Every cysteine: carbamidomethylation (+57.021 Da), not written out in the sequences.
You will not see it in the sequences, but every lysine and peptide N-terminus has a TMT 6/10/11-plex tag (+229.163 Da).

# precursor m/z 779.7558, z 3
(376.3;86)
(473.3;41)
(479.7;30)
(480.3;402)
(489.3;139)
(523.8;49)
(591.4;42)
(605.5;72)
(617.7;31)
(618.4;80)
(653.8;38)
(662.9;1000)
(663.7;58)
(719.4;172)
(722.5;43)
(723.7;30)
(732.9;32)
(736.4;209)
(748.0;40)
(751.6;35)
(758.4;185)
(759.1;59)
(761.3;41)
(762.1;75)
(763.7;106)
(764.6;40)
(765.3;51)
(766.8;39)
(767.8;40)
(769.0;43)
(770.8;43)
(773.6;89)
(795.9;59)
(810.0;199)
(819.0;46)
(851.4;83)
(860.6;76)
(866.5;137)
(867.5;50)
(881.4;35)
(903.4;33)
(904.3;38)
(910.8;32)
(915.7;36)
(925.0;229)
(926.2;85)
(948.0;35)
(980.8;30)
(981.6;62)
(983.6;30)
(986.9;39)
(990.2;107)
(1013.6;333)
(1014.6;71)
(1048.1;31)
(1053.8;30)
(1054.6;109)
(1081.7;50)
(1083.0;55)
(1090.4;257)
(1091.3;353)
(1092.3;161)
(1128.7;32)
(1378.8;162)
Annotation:
662.9 → b8^2
480.3 → b5^2
1013.6 → y6
925.0 → b12^2
736.4 → b9^2
810.0 → b10^2
719.4 → y4
1378.8 → y9
489.3 → y2
866.5 → y5
990.2 → y13^2
376.3 → y1
851.4 → b11-H2O^2
618.4 → y3
860.6 → b11^2
605.5 → b7^2
1014.6 → y6 13C
867.5 → y5 13C
523.8 → b6^2
1128.7 → y7
Proposed sequence: EGAKDSYDFFTEIK
Est. probability: 99%
Mods: only the fixed ones
Intensity explained: 57%
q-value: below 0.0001
Neutral mass: 2336.246 Da

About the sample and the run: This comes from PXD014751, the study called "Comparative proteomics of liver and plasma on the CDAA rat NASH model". Source species: Rattus norvegicus. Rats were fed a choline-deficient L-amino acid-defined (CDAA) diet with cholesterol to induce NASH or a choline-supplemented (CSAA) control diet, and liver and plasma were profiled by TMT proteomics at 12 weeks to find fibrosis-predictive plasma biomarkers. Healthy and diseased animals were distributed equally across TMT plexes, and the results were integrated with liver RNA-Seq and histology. Conditions of this sample: strain: Han Wistar (RjHan:WI); time: 12 weeks on diet; diet: CDAA and CSAA animals mixed in one TMT plex. Protease: trypsin. Run on Orbitrap Fusion Lumos, fragmented with CID. Low-resolution MS/MS; allow 0.5 m/z on fragment masses.